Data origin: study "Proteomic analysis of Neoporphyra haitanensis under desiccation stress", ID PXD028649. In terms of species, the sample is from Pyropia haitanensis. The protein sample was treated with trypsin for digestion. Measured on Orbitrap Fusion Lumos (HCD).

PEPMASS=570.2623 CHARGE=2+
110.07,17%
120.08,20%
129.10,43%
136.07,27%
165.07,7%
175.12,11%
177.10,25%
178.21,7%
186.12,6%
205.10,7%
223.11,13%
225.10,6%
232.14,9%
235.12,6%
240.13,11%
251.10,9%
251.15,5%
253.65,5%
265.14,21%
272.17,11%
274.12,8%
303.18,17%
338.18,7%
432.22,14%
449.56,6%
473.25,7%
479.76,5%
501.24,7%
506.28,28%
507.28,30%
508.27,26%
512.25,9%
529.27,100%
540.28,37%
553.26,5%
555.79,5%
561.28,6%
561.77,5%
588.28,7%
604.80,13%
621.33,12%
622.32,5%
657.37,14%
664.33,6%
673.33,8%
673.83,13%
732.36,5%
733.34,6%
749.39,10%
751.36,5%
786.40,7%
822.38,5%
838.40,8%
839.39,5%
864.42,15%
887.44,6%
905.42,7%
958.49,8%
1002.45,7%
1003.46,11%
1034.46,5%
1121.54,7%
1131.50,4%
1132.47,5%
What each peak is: 175.12 -> y1; 232.14 -> y2; 621.33 -> y5; 749.39 -> y6; 864.42 -> y7; 732.36 -> y6-NH3; 120.08 -> F immonium
Match: M[Oxidation]QDQLFEGR [highly likely]
PTMs: oxidation on M1 | Molecular formula: C47H74N14O17S | Error: +2.1 ppm | Matched intensity: 10% | Bond coverage: 5 of 8 | Order taken from the database: M1-Q2, L5-E7
Likely also present: YSLHSYATEKPEGAR [z=3] - 251.10 -> b2; 303.18 -> y3; 432.22 -> y4; 501.24 -> b4; 529.27 -> y5; 588.28 -> b5; 657.37 -> y6; 786.40 -> y7; 822.38 -> b7; 958.49 -> y9